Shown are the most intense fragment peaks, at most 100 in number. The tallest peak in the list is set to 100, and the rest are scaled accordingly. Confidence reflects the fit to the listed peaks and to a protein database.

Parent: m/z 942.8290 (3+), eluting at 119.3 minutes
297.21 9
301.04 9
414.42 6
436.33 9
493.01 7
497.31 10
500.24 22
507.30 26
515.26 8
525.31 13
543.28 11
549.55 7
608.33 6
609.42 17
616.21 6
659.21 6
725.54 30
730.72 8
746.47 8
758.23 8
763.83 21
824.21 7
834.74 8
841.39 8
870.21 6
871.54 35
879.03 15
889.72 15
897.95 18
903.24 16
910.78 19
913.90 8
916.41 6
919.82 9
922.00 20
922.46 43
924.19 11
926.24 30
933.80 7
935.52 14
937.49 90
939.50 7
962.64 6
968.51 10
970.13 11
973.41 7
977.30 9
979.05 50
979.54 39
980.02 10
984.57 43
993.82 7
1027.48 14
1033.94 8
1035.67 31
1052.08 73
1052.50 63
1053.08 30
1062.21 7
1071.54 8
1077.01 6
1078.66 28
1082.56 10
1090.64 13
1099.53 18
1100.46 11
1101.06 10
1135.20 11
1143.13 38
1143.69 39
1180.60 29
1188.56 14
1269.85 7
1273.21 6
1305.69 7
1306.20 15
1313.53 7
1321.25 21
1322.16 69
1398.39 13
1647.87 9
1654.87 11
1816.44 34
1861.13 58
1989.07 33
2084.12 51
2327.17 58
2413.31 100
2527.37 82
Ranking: {"GKDIESQLLSTEESEGRELPKPIATV": "secure"}
PTMs: none; Calculated monoisotopic mass: 2825.4658 Da; Source protein: AprB (aprB, A6YCU2); Species: Desulfonema magnum; Order not shown by the fragments: D3-I4, Q7-L8, E13-E15, G16-E18, P20-K21, P22-V26
Labelled peaks: 500.24 is y(5), 725.54 is y(7), 763.83 is y(14)^2, 1654.87 is y(15), 922.46 is y(17)^2, 1099.53 is y(20)^2, 2413.31 is y(22), 1321.25 is y(24)^2, 924.19 is y(25)^3, 414.42 is b(4), 543.28 is b(5), 871.54 is b(8), 436.33 is b(8)^2, 984.57 is b(9), 493.01 is b(9)^2, 1071.54 is b(10), 824.21 is b(15)^2, 1989.07 is b(18), 2327.17 is b(21), 525.31 is b(5)-H2O, 2084.12 is b(19)-H2O, 515.26 is a(5)

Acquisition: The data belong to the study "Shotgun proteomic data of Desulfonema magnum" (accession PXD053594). The sample was prepared from Desulfonema magnum str. Montpellier. Experimental condition: material: cells; medium: succinate; extract: whole-cell lysate, in-solution tryptic digest (shotgun). enzyme=trypsin. The instrument was Bruker Daltonics amaZon series. Fragment tolerance: 0.5 m/z.